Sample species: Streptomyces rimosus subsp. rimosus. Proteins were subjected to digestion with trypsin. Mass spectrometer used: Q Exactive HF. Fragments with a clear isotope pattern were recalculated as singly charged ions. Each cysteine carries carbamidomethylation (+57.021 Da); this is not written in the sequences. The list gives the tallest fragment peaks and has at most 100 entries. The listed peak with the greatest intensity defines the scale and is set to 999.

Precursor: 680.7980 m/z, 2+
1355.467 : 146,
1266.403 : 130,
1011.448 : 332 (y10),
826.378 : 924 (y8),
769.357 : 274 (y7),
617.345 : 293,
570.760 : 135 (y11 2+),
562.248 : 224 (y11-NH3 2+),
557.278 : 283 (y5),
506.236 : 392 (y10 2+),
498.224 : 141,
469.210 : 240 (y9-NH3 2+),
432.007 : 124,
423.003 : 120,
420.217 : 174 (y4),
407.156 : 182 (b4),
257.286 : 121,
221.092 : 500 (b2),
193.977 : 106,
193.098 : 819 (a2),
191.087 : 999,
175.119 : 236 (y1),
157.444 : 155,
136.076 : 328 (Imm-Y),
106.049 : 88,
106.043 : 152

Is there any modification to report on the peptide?
Modifications to report: none.

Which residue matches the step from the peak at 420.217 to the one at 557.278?
Gap: 137.061 | Match: histidine (H) | Residue mass: 137.059

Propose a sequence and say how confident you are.
GYEGQGPDHSSAR (prob. 99%)